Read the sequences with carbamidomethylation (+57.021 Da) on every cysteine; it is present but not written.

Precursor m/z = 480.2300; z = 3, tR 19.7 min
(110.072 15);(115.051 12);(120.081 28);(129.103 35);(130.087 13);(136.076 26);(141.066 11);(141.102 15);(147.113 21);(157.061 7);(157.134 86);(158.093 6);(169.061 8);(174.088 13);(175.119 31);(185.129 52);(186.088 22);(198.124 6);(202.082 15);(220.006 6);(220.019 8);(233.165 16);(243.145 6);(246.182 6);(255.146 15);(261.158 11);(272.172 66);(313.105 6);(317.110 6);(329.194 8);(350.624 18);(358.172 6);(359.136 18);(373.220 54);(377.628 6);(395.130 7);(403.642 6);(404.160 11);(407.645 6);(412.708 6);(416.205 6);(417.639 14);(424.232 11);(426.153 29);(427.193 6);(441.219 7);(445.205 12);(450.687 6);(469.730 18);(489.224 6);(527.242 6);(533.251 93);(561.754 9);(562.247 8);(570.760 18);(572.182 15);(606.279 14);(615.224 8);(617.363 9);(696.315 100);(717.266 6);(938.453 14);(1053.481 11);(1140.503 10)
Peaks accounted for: {"136.076": "Y immonium", "157.134": "a(2)", "158.093": "y(1)-NH3", "174.088": "internal-NS-CO", "175.119": "y(1)", "185.129": "b(2)", "186.088": "internal-AN", "202.082": "internal-NS", "255.146": "y(2)-NH3", "272.172": "y(2)", "317.110": "internal-NSD", "358.172": "internal-DK[GG]", "359.136": "internal-CTP", "373.220": "y(3)", "445.205": "b(7)-NH3++", "469.730": "y(6)++", "527.242": "y(7)++", "533.251": "y(4)", "561.754": "y(8)-H2O++", "562.247": "y(8)-NH3++", "570.760": "y(8)++", "696.315": "y(5)", "938.453": "y(6)", "1053.481": "y(7)", "1140.503": "y(8)"}
Peptide call: IANSDK[GG]YCTPR (confidence 99%)
PTMs: a diglycine remnant of ubiquitin on K6; Monoisotopic mass: 1437.6671 Da; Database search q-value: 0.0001; Protein match: Lysine-specific demethylase 4A (KDM4A, O75164); Position in protein: 100-110; Taxon: Homo sapiens; Precursor neutral mass: 1437.668 Da; Order taken from the database: I1-A2

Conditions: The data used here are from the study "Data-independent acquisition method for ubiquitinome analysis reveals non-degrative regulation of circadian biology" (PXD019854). This sample is of Homo sapiens origin. The sample: strain: U2OS; material: cells; treatment: MG132 (proteasome inhibitor); dose: 10 µM; time: 4 h; medium: DMEM with 10% fetal bovine serum; extract: diGly (K-ε-GG) antibody enrichment; fraction: pool P1. Protein cleavage by trypsin. Measured on Q Exactive (HCD).